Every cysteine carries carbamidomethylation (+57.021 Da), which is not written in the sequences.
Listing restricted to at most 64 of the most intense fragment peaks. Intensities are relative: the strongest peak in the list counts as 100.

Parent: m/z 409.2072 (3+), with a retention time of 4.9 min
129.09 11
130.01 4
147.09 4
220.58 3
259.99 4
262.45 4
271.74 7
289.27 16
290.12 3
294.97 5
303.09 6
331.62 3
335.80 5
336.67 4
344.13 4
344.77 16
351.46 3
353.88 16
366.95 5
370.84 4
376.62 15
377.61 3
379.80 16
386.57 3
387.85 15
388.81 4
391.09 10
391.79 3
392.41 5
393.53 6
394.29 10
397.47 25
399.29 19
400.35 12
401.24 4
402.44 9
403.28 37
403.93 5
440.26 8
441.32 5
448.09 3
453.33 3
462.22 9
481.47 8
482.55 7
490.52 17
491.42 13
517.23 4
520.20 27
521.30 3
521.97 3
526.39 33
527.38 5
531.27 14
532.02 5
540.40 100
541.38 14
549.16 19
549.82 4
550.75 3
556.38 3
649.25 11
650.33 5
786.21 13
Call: SRFEEHHGVK (prob. 99%)
Modifications: none
Formula: C53H80N18O16
Monoisotopic mass: 1224.6000 Da
Precursor mass error: -0.2 ppm
Explained intensity: 49%
Bond coverage: 7 of 9
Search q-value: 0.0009
From protein: ATP-dependent Clp protease ATP-binding subunit ClpA (clpA, A0A1C0XE22)
Measured neutral mass: 1224.600 Da
Peak annotations: 147.09: y1; 303.09: y3; 440.26: y4; 289.27: y5^2; 353.88: y6^2; 391.09: b3; 520.20: b4; 649.25: b5; 786.21: b6; 462.22: b7^2; 490.52: b8^2; 540.40: b9^2; 129.09: y1-H2O; 344.77: y6-H2O^2; 531.27: b9-H2O^2; 403.28: p-H2O^3; 521.30: b4 M+1; 650.33: b5 M+1

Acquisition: Protease for the digest: trypsin. MS used: LTQ Orbitrap. Fragment m/z values are accurate only to about 0.5.